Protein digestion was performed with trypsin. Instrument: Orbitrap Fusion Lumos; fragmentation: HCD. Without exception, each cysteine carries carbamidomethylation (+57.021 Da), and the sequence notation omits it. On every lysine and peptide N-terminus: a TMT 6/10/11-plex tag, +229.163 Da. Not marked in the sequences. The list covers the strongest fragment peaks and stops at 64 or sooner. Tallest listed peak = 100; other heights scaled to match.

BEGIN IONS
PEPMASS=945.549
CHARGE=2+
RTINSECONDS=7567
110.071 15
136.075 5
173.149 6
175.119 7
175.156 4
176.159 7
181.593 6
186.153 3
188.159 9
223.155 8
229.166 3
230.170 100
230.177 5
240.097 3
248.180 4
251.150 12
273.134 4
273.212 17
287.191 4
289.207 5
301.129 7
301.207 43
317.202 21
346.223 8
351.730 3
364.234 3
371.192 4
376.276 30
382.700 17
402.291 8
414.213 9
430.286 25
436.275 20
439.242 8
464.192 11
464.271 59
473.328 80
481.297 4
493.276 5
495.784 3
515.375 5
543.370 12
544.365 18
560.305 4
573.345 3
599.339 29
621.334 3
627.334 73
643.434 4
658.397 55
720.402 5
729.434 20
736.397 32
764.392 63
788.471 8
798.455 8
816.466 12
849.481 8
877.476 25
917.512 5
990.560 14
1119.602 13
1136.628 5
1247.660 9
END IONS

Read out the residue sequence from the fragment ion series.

A precursor at m/z 945.549 with charge 2+ means a neutral mass of 1889.083 Da.

From a start of water plus a proton (19.018), the y ions read from the C-terminal end:
y1 376.276: +357.258 = K(+229.16)
y2 473.328: +97.052 = P
y3 544.365: +71.037 = A
y4 643.434: +99.069 = V
Mass difference, last y ion to MH+: 1246.66 = a gap that this step does not resolve

Starting from a proton (1.007), the b series reads from the N-terminus:
b1 301.207: +300.200 = A with the terminal +229.16
b2 464.271: +163.064 = Y
b3 627.334: +163.063 = Y
b4 764.392: +137.058 = H
b5 877.476: +113.084 = L/I
b6 990.560: +113.084 = L/I
b7 1119.602: +129.042 = E
b8 1247.660: +128.058 = Q

Record: peptide AYYHLLEQVAPK, matched; mass 1889.082 Da, calculated. Note that the steps do not separate L from I.

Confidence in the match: high
Ions assigned:
* 230.17 = intact tag
* 473.33 = y_2
* 627.33 = b_3
* 764.39 = b_4
* 464.27 = b_2
* 301.21 = b_1
* 736.40 = a_4
* 376.28 = y_1
* 599.34 = a_3
* 877.48 = b_5
* 436.28 = a_2
* 544.37 = y_3
* 273.21 = a_1
* 110.07 = H immonium
* 990.56 = b_6
* 1119.60 = b_7
* 251.15 = HL internal
* 464.19 = YYH internal
* 1247.66 = b_8
* 414.21 = YHL internal
* 223.16 = HL-CO internal
* 849.48 = a_5
* 301.13 = YH internal
* 136.08 = Y immonium
* 493.28 = HLLE internal
* 371.19 = LEQ internal
* 643.43 = y_4
* 560.31 = b_7²⁺
* 273.13 = YH-CO internal
* 495.78 = b_6²⁺
* 364.23 = HLL internal